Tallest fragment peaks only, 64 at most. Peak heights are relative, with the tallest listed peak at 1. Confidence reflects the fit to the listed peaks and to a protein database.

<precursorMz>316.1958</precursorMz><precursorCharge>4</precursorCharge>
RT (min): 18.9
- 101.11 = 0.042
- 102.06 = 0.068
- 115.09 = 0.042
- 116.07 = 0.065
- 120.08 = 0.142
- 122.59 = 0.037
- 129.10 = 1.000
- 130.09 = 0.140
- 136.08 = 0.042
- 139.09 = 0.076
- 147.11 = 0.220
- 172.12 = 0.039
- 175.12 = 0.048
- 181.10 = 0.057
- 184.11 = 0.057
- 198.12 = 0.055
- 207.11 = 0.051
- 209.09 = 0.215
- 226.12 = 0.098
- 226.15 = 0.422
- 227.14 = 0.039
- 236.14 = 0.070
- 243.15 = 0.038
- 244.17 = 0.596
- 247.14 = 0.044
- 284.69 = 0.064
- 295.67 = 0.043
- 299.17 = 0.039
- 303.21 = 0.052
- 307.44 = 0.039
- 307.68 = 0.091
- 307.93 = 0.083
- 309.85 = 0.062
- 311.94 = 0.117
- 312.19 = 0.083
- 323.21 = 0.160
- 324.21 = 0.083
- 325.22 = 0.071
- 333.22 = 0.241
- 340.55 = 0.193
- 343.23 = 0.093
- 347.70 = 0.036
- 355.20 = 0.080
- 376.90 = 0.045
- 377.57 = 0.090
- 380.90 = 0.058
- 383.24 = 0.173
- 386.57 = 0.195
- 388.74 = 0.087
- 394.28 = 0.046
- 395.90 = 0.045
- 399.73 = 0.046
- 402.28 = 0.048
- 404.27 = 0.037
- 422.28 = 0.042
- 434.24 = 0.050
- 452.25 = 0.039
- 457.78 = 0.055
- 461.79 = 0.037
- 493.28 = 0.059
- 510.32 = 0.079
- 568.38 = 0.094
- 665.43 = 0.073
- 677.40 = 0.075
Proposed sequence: NKPKEPPKVPK (prob. 0.99)
PTMs: none; Share of listed intensity explained: 68%; Bonds covered: 8 of 10; Protein's organism: Homo sapiens; Neutral mass: 1260.754 Da; Order taken from the database: K4-E5, P7-K8
Peaks accounted for: 147.11 (y1), 244.17 (y2), 122.59 (y2^2+), 343.23 (y3), 172.12 (y3^2+), 568.38 (y5), 284.69 (y5^2+), 665.43 (y6), 333.22 (y6^2+), 461.79 (y8^2+), 510.32 (y9^2+), 340.55 (y9^3+), 383.24 (y10^3+), 243.15 (b2), 299.17 (b5^2+), 347.70 (b6^2+), 129.10 (y1-18), 130.09 (y1-17), 226.15 (y2-18), 227.14 (y2-17), 325.22 (y3-18), 388.74 (y7-18^2+), 226.12 (b2-17), 311.94 (precursor-17^4+), 323.21 (int(PPK)), 355.20 (int(PKE)), 422.28 (int(PPKV)), 452.25 (int(PKEP)), 677.40 (int(PKEPPK)), 101.11 (Imm-K), 102.06 (Imm-E), 312.19 (precursor-17^4+ isotope)

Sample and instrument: Derived from Homo sapiens. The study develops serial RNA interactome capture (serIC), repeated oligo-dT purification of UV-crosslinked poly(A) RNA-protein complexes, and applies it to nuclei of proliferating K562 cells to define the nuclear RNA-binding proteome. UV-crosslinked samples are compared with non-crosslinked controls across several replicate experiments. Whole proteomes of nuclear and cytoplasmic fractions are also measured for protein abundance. Sample details: strain: K562; material: nuclear fraction; extract: total protein; method: nanoLC-MS/MS Q Exactive Plus, data-dependent. Protease for the digest: trypsin. Acquired with HCD fragmentation.